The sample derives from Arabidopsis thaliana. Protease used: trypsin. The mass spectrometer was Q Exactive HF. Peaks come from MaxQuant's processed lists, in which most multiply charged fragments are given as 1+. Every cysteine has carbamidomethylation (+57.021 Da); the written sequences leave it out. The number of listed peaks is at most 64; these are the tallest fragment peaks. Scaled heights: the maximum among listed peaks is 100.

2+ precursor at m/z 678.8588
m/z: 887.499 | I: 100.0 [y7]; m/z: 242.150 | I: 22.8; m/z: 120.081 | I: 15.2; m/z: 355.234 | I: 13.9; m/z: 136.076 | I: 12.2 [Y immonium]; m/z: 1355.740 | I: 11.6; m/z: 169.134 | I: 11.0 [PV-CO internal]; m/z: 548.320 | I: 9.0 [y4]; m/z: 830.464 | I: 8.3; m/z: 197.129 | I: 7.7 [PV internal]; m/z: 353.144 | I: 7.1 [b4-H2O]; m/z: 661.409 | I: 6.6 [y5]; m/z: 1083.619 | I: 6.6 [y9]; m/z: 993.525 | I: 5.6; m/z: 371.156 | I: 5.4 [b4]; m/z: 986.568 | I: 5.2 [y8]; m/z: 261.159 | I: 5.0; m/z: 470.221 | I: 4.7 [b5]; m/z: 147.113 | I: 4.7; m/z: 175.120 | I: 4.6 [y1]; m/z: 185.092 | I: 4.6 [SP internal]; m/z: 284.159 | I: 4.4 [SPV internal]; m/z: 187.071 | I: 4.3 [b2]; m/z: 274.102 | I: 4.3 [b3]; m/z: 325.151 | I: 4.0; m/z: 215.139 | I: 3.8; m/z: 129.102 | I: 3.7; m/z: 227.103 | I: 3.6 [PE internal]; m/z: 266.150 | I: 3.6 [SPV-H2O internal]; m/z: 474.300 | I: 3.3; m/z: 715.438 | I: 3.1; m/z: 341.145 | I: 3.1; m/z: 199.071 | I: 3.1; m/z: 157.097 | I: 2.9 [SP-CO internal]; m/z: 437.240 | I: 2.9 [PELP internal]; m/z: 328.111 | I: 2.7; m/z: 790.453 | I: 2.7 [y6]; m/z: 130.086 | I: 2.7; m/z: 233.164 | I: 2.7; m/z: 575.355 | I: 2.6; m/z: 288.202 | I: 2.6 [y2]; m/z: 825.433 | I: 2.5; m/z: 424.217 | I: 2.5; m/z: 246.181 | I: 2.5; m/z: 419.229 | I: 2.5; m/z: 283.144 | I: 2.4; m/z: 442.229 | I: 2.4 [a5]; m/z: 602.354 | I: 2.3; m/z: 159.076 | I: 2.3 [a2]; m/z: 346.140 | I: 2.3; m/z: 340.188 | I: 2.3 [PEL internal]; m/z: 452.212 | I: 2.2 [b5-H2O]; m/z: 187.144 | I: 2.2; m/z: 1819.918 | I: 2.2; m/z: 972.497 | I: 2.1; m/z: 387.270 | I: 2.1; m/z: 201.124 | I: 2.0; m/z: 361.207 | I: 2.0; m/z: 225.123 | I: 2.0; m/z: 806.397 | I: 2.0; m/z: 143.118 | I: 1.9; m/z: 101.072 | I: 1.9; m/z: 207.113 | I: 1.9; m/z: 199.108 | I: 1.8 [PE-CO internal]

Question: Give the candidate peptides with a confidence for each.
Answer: ADSPVPELPYLR (high, 99%)